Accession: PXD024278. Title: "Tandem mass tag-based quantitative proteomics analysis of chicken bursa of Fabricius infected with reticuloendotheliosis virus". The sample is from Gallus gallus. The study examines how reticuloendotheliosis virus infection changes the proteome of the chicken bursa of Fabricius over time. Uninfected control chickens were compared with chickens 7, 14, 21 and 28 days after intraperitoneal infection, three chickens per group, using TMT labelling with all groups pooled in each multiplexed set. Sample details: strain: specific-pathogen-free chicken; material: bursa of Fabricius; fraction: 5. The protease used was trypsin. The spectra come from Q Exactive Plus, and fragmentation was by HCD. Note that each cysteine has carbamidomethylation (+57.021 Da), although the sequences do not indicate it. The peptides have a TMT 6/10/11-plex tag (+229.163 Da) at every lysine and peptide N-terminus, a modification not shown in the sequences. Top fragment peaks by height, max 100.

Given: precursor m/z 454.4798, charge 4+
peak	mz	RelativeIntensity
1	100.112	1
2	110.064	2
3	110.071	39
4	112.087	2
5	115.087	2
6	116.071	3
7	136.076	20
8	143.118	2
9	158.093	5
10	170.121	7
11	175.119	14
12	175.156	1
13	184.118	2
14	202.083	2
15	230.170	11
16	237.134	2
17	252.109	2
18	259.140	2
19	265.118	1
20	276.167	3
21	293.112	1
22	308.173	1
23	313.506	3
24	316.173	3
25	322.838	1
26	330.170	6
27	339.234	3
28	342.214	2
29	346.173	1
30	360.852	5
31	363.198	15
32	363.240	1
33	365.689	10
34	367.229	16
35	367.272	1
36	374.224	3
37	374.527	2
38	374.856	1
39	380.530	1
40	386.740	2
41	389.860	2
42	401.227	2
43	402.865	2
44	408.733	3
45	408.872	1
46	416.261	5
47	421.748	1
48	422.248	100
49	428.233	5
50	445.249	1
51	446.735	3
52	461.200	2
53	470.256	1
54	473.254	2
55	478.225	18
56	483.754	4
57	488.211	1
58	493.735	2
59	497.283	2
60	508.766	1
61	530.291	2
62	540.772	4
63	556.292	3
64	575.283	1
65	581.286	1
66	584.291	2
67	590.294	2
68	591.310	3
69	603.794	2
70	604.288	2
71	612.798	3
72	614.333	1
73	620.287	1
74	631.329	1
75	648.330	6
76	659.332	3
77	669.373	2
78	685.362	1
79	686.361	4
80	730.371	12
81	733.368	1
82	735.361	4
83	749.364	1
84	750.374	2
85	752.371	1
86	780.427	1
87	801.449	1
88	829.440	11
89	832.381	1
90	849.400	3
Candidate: HYEAVHNSGIDSTR
Confidence in the match: 0.99
Also possible: none in contention
Bond coverage: 13 of 13; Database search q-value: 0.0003; Source protein: Early endosome antigen 1 (EEA1, A0A8V0YKN1); Residues: 100-113; Organism: Gallus gallus; Order not fixed by the main ion series: none
What each peak is: 110.07 H immonium; 112.09 R-NH3 immonium; 136.08 Y immonium; 158.09 y1-NH3+; 175.12 y1+; 184.12 b1++; 202.08 internal-NS; 230.17 cleaved tag; 237.13 internal-VH; 252.11 internal-HN; 259.14 y2-NH3+; 265.12 internal-YE-CO; 276.17 y2+; 293.11 internal-YE; 308.17 internal-AVH; 322.84 b6+++; 330.17 b3++; 339.23 a1+; 346.17 y3-NH3+; 360.85 b7+++; 363.20 y3+; 365.69 b4++; 367.23 b1+; 389.86 b8+++; 408.87 b9+++; 461.20 y4-NH3+; 478.23 y4+; 483.75 b6++; 493.74 y9++; 530.29 b2+; 540.77 b7++; 575.28 b8-H2O++; 584.29 b8++; 591.31 y5+; 603.79 b9-H2O++; 604.29 b9-NH3++; 612.80 b9++; 648.33 y6+; 659.33 b3+; 730.37 b4+; 735.36 y7+; 801.45 a5+; 829.44 b5+; 832.38 y8-NH3+; 849.40 y8+